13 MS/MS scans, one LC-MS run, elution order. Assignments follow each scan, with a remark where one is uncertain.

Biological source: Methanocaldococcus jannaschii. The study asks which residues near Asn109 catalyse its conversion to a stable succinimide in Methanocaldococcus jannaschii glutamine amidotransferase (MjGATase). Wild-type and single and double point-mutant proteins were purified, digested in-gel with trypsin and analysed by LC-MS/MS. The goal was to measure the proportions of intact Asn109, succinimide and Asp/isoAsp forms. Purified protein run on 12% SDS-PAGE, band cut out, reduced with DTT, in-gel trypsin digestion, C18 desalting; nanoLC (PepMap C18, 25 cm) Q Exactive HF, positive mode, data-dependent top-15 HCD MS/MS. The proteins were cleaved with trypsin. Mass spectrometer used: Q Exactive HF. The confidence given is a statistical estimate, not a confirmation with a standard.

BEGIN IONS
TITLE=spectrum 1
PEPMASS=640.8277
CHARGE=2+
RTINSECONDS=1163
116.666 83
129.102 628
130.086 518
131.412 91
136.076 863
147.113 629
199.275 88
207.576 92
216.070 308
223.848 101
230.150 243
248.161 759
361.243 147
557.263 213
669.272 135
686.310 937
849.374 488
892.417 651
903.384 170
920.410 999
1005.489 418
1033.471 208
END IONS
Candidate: RAEAEEYALTK
Match confidence: very strong
Modified residues: none
Mass error: +0.0 ppm
Source protein: GMP synthase [glutamine-hydrolyzing] subunit A (guaAA, Q58970)
Order not shown by the fragments: R1-E5
Peak annotations:
| m/z | ion |
|---|---|
| 129.102 | y1-H2O |
| 130.086 | y1-NH3 |
| 136.076 | immonium Y |
| 147.113 | y1 |
| 230.150 | y2-H2O |
| 248.161 | y2 |
| 361.243 | y3 |
| 557.263 | b5 |
| 686.310 | b6 |
| 849.374 | b7 |
| 892.417 | a8 |
| 903.384 | b8-NH3 |
| 920.410 | b8 |

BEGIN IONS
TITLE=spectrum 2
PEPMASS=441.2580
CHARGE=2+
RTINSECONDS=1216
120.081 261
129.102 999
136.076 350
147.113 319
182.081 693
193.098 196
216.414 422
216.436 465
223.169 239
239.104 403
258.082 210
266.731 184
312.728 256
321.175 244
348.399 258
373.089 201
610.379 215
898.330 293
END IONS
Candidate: KYIGVSSK
Match confidence: very weak
Peak annotations:
| m/z | ion |
|---|---|
| 129.102 | y1-H2O |
| 136.076 | immonium Y |
| 147.113 | y1 |
| 321.175 | y3 |

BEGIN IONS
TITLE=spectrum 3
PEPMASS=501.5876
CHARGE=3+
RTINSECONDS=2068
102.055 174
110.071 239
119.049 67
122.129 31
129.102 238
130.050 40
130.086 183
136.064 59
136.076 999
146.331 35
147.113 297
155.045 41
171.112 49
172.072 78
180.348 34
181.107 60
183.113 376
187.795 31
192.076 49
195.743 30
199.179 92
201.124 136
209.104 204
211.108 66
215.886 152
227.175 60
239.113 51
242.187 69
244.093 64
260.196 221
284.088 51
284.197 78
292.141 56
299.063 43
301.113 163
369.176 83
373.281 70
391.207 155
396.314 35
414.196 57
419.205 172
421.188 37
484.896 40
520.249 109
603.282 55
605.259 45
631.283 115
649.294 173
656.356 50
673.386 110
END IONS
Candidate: EVAHTEYGNEILK
Match confidence: strong
Modified residues: none
Mass error: -0.2 ppm
Source protein: GMP synthase [glutamine-hydrolyzing] subunit A (guaAA, Q58970)
Order not shown by the fragments: E1-Y7, G8-E10
Peak annotations:
| m/z | ion |
|---|---|
| 102.055 | a1 |
| 110.071 | immonium H |
| 129.102 | y1-H2O |
| 130.086 | y1-NH3 |
| 136.076 | immonium Y |
| 147.113 | y1 |
| 171.112 | internal-VA |
| 172.072 | internal-GN |
| 181.107 | internal-AH-CO |
| 199.179 | internal-IL-CO |
| 201.124 | a2 |
| 209.104 | internal-AH |
| 211.108 | b2-H2O |
| 227.175 | internal-IL |
| 239.113 | internal-HT |
| 242.187 | y2-H2O |
| 244.093 | internal-NE |
| 260.196 | y2 |
| 301.113 | internal-GNE |
| 373.281 | y3 |
| 414.196 | internal-GNEI |
| 419.205 | b4-H2O |
| 520.249 | b5-H2O |
| 649.294 | b6-H2O |
| 656.356 | y6-NH3 |
| 673.386 | y6 |

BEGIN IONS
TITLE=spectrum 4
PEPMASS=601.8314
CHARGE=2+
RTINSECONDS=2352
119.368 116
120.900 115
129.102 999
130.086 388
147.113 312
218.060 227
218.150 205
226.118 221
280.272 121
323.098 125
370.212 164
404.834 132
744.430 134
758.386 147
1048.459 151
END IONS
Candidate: KNCIDIALNAK
Match confidence: strong
Modified residues: none
Mass error: -0.5 ppm
Source protein: GMP synthase [glutamine-hydrolyzing] subunit A (guaAA, Q58970)
Order not shown by the fragments: K1-I4, D5-A7, L8-N9
Peak annotations:
| m/z | ion |
|---|---|
| 129.102 | y1-H2O |
| 130.086 | y1-NH3 |
| 147.113 | y1 |
| 218.150 | y2 |
| 226.118 | b2-NH3 |
| 370.212 | internal-ALNA |
| 744.430 | y7 |
| 758.386 | b7 |

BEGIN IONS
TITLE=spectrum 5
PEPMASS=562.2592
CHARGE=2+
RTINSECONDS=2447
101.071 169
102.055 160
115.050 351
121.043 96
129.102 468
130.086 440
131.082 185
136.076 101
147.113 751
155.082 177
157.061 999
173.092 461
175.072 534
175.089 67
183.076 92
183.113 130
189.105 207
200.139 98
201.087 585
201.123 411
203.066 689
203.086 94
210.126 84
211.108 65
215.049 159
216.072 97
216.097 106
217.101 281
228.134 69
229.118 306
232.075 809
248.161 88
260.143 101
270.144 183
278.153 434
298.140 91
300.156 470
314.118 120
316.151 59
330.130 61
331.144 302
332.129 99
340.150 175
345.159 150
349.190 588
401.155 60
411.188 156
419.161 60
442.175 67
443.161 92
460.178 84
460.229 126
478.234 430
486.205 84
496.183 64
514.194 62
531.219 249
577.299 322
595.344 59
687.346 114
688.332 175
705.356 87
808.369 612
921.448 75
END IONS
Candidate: SDICQVEAMK
Match confidence: very strong
Modified residues: none
Mass error: -1.0 ppm
Source protein: GMP synthase [glutamine-hydrolyzing] subunit A (guaAA, Q58970)
Order not shown by the fragments: S1-D2
Peak annotations:
| m/z | ion |
|---|---|
| 101.071 | immonium Q |
| 102.055 | immonium E |
| 129.102 | y1-H2O |
| 130.086 | y1-NH3 |
| 147.113 | y1 |
| 175.072 | a2 |
| 203.066 | b2 |
| 260.143 | y2-H2O |
| 278.153 | y2 |
| 298.140 | b3-H2O |
| 300.156 | internal-VEA |
| 316.151 | b3 |
| 331.144 | internal-CQV |
| 332.129 | internal-DIC |
| 345.159 | internal-ICQ |
| 349.190 | y3 |
| 401.155 | b4-H2O |
| 419.161 | b4 |
| 460.229 | y4-H2O |
| 478.234 | y4 |
| 577.299 | y5 |
| 687.346 | y6-H2O |
| 688.332 | y6-NH3 |
| 705.356 | y6 |
| 808.369 | y7 |
| 921.448 | y8 |

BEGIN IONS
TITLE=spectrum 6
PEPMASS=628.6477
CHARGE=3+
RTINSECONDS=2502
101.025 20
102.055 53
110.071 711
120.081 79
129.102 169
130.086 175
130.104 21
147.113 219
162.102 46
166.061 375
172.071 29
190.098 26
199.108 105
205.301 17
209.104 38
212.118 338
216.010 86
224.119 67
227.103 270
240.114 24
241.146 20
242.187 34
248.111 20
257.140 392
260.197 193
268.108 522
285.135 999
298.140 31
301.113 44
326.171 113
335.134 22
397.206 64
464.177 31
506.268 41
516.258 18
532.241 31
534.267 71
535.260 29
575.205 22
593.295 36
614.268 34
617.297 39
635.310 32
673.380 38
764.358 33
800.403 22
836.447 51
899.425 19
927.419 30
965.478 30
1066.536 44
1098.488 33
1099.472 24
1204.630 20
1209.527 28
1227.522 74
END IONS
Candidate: FHPEVAHTEYGNEILK
Match confidence: strong
Modified residues: none
Mass error: -0.0 ppm
Source protein: GMP synthase [glutamine-hydrolyzing] subunit A (guaAA, Q58970)
Order not shown by the fragments: F1-H2, P3-H7, G11-I14
Peak annotations:
| m/z | ion |
|---|---|
| 102.055 | immonium E |
| 110.071 | immonium H |
| 120.081 | immonium F |
| 129.102 | y1-H2O |
| 130.086 | y1-NH3 |
| 130.104 | y1-H2O 13C |
| 147.113 | y1 |
| 172.071 | internal-GN |
| 199.108 | internal-PE-CO |
| 209.104 | internal-AH |
| 227.103 | internal-PE |
| 242.187 | y2-H2O |
| 257.140 | a2 |
| 260.197 | y2 |
| 285.135 | b2 |
| 301.113 | internal-GNE |
| 326.171 | internal-PEV |
| 335.134 | internal-YGN |
| 397.206 | internal-PEVA |
| 464.177 | internal-EYGN |
| 534.267 | internal-PEVAH |
| 593.295 | y10-H2O^2 |
| 635.310 | internal-PEVAHT |
| 673.380 | y6 |
| 800.403 | y14^2 |
| 836.447 | y7 |
| 965.478 | y8 |
| 1066.536 | y9 |

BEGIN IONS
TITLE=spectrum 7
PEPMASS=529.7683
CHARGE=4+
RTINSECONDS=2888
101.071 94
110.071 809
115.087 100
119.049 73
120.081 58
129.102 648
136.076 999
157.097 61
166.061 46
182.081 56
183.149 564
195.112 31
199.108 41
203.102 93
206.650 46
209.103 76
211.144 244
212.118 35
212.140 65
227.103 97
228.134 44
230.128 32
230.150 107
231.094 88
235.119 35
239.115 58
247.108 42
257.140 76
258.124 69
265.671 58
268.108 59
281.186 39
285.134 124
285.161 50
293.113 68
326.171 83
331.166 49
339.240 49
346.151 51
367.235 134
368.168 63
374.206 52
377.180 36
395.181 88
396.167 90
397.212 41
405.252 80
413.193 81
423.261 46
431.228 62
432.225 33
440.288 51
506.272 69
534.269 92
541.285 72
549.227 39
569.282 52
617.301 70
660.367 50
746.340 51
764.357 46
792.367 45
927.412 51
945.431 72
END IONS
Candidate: TKPIYGVQFHPEVAHTEY
Match confidence: moderate
Peak annotations:
| m/z | ion |
|---|---|
| 101.071 | immonium Q |
| 110.071 | immonium H |
| 120.081 | immonium F |
| 136.076 | immonium Y |
| 182.081 | y1 |
| 212.140 | b2-H2O |
| 230.150 | b2 |
| 293.113 | y2-H2O |
| 326.171 | internal-PEV |
| 339.240 | internal-KPI |
| 374.206 | internal-PIY |
| 413.193 | internal-QFH |
| 423.261 | b4-NH3 |
| 431.228 | internal-PIYG |
| 432.225 | internal-GVQF |
| 440.288 | b4 |
| 534.269 | internal-PEVAH |
| 549.227 | y4 |
| 660.367 | b6 |
| 927.412 | y8-H2O |
| 945.431 | y8 |

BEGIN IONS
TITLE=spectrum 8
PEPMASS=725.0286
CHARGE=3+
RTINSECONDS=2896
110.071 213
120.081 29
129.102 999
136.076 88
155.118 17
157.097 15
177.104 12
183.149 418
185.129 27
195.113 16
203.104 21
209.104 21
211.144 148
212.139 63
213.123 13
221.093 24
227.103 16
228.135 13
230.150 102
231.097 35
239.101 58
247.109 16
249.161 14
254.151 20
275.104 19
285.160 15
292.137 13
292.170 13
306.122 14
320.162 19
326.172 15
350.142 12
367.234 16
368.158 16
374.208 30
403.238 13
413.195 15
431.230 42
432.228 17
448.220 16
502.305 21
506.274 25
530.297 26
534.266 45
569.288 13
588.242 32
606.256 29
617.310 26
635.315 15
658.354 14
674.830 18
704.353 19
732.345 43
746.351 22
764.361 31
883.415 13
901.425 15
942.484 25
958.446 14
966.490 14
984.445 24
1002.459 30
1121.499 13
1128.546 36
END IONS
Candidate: TKPIYGVQFHPEVAHTEYG
Match confidence: weak
Peak annotations:
| m/z | ion |
|---|---|
| 110.071 | immonium H |
| 120.081 | immonium F |
| 136.076 | immonium Y |
| 212.139 | b2-H2O |
| 213.123 | b2-NH3 |
| 221.093 | y2-H2O |
| 230.150 | b2 |
| 239.101 | y2 |
| 320.162 | internal-YGV |
| 326.172 | internal-PEV |
| 368.158 | internal-HTE |
| 374.208 | internal-PIY |
| 413.195 | internal-QFH |
| 431.230 | internal-PIYG |
| 448.220 | internal-YGVQ |
| 502.305 | internal-KPIY |
| 530.297 | internal-PIYGV |
| 534.266 | internal-PEVAH |
| 588.242 | y5-H2O |
| 606.256 | y5 |
| 635.315 | internal-PEVAHT |
| 658.354 | internal-PIYGVQ |
| 984.445 | y9-H2O |
| 1002.459 | y9 |
| 1121.499 | y10-H2O |

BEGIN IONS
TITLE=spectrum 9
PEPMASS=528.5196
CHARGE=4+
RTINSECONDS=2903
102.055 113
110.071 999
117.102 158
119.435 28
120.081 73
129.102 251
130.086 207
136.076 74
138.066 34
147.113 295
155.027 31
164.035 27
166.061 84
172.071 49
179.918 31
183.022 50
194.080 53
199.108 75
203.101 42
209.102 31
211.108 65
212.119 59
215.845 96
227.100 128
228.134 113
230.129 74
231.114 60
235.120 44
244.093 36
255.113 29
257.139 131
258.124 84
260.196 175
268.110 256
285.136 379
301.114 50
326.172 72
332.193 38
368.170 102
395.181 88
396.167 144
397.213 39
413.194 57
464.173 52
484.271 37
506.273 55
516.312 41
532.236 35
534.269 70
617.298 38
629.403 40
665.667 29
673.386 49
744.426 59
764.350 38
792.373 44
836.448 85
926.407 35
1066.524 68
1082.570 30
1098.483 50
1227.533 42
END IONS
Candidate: VQFHPEVAHTEYGNEILK
Match confidence: strong
Modified residues: none
Mass error: +0.4 ppm
Source protein: GMP synthase [glutamine-hydrolyzing] subunit A (guaAA, Q58970)
Order not shown by the fragments: V1-Q2, F3-E11, G13-I16
Peak annotations:
| m/z | ion |
|---|---|
| 102.055 | immonium E |
| 110.071 | immonium H |
| 120.081 | immonium F |
| 129.102 | y1-H2O |
| 130.086 | y1-NH3 |
| 136.076 | immonium Y |
| 147.113 | y1 |
| 211.108 | b2-NH3 |
| 228.134 | b2 |
| 260.196 | y2 |
| 301.114 | internal-GNE |
| 326.172 | internal-PEV |
| 413.194 | internal-QFH |
| 464.173 | internal-EYGN |
| 534.269 | internal-PEVAH |
| 673.386 | y6 |
| 836.448 | y7 |

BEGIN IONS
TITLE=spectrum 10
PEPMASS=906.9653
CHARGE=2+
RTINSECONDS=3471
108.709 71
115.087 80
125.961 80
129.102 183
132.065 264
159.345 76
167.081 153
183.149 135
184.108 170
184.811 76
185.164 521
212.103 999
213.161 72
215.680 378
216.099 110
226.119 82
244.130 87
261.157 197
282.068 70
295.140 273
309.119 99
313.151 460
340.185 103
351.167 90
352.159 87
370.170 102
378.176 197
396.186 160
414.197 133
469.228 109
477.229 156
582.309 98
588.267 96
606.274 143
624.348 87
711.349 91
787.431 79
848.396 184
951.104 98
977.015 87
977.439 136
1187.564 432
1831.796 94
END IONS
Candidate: IVPNTTPLEEIESNKE
Match confidence: strong
Modified residues: none
Mass error: +0.4 ppm
Source protein: GMP synthase [glutamine-hydrolyzing] subunit A (guaAA, Q58970)
Order not shown by the fragments: I1-V2, P3-T6, P7-L8, E10-I11, S13-E16
Peak annotations:
| m/z | ion |
|---|---|
| 185.164 | a2 |
| 213.161 | b2 |
| 295.140 | internal-PNT-H2O |
| 313.151 | internal-PNT |
| 340.185 | internal-PLE |
| 414.197 | internal-PNTT |
| 469.228 | internal-PLEE |
| 477.229 | y4 |
| 582.309 | internal-PLEEI |
| 588.267 | y5-H2O |
| 606.274 | y5 |
| 711.349 | internal-PLEEIE |
| 848.396 | y7 |
| 977.439 | y8 |
| 1187.564 | y10 |

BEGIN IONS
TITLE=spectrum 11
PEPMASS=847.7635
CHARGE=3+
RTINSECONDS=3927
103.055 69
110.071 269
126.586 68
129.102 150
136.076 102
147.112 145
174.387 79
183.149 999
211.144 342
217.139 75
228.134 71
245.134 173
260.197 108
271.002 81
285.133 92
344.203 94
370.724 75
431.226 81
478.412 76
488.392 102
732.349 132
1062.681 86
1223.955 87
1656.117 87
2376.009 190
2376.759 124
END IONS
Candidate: PIYGVQFHPEVAHTEYGNEILK
Match confidence: weak
Peak annotations:
| m/z | ion |
|---|---|
| 110.071 | immonium H |
| 129.102 | y1-H2O |
| 136.076 | immonium Y |
| 147.112 | y1 |
| 183.149 | a2 |
| 211.144 | b2 |
| 228.134 | internal-VQ |
| 260.197 | y2 |
| 285.133 | internal-FH |
| 431.226 | b4 |

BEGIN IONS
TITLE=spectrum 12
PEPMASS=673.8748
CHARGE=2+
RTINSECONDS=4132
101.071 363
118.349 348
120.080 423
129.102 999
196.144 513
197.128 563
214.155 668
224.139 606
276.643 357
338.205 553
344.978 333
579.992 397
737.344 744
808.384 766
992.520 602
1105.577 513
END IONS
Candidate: QLIALAYGGEVGR
Match confidence: moderate
Peak annotations:
| m/z | ion |
|---|---|
| 101.071 | a1 |
| 214.155 | a2 |
| 224.139 | b2-H2O |
| 338.205 | b3-NH3 |
| 737.344 | y7 |
| 808.384 | y8 |
| 992.520 | y10 |

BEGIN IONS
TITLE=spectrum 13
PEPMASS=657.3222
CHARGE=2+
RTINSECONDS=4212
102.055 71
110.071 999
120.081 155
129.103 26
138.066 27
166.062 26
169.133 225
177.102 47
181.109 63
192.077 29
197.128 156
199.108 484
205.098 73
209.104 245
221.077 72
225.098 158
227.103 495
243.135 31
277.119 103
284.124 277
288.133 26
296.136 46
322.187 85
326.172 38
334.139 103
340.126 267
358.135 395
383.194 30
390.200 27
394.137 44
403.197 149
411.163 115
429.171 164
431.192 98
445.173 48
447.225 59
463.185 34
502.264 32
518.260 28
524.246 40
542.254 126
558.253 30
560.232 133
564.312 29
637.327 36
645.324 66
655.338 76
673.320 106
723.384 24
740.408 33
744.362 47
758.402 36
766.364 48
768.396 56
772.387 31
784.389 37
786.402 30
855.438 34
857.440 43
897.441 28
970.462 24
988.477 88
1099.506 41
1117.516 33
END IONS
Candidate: VPEGFEILAHSD
Match confidence: very strong
Modified residues: none
Mass error: -0.1 ppm
Source protein: GMP synthase [glutamine-hydrolyzing] subunit A (guaAA, Q58970)
Order not shown by the fragments: V1-P2, S11-D12
Peak annotations:
| m/z | ion |
|---|---|
| 102.055 | immonium E |
| 110.071 | immonium H |
| 120.081 | immonium F |
| 169.133 | a2 |
| 177.102 | internal-GF-CO |
| 181.109 | internal-AH-CO |
| 197.128 | b2 |
| 199.108 | internal-PE-CO |
| 205.098 | internal-GF |
| 209.104 | internal-AH |
| 221.077 | y2 |
| 225.098 | internal-HS |
| 227.103 | internal-PE |
| 243.135 | internal-EI |
| 277.119 | internal-FE |
| 284.124 | internal-PEG |
| 296.136 | internal-AHS |
| 322.187 | internal-LAH |
| 326.172 | b3 |
| 334.139 | internal-EGF |
| 340.126 | y3-H2O |
| 358.135 | y3 |
| 383.194 | b4 |
| 390.200 | internal-FEI |
| 411.163 | y4-H2O |
| 429.171 | y4 |
| 431.192 | internal-PEGF |
| 447.225 | internal-GFEI |
| 463.185 | internal-EGFE |
| 524.246 | y5-H2O |
| 542.254 | y5 |
| 560.232 | internal-PEGFE |
| 637.327 | y6-H2O |
| 655.338 | y6 |
| 673.320 | internal-PEGFEI |
| 766.364 | y7-H2O |
| 772.387 | b7 |
| 784.389 | y7 |
| 970.462 | y9-H2O |
| 988.477 | y9 |
| 1099.506 | y10-H2O |
| 1117.516 | y10 |